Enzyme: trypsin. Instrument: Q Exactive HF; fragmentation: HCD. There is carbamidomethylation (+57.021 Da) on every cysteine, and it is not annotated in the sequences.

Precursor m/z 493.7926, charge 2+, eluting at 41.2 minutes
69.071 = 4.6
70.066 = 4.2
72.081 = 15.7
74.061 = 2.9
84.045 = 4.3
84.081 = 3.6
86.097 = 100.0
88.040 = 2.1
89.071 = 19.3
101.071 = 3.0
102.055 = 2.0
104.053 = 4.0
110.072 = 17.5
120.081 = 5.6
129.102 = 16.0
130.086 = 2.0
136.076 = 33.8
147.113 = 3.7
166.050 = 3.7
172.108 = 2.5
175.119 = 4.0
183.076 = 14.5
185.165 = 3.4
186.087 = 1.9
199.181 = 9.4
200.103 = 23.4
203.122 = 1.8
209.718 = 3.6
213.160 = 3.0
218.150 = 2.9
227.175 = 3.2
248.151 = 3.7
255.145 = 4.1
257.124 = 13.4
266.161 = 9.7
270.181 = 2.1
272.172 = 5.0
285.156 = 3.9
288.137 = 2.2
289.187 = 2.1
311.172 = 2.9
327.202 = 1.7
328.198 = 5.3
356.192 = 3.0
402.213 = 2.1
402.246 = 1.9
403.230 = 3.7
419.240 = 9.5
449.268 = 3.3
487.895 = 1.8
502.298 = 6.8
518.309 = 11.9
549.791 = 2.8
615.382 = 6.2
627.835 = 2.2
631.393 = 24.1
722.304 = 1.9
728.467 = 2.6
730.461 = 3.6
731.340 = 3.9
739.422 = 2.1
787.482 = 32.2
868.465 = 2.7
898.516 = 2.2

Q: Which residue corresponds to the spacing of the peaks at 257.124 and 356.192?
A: The gap is 99.068, which matches valine (V), residue mass 99.068.

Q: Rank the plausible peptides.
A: AQGVLVFPR, 99%

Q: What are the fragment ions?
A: 70.066 -> imm P, 72.081 -> imm V, 84.045 -> imm Q-NH3, 86.097 -> imm L/I, 101.071 -> imm Q, 120.081 -> imm F, 172.108 -> a2+, 175.119 -> y1+, 183.076 -> b2-NH3+, 185.165 -> internal VL-CO, 186.087 -> internal QG, 200.103 -> b2+, 213.160 -> internal VL, 255.145 -> y2-NH3+, 257.124 -> b3+, 270.181 -> internal GVL, 272.172 -> y2+, 285.156 -> internal QGV, 328.198 -> a4+, 356.192 -> b4+, 402.213 -> y3-NH3+, 419.240 -> y3+, 518.309 -> y4+, 631.393 -> y5+, 730.461 -> y6+, 787.482 -> y7+, 898.516 -> y8-NH3+
Further peaks fit a co-eluting peptide: HKPEFTPHVDTGDYIIIVNAAK [z=5] - 147.113 -> y1+, 218.150 -> y2+, 266.161 -> b2+, 289.187 -> y3+, 403.230 -> y4+, 502.298 -> y5+, 615.382 -> y6+, 728.467 -> y7+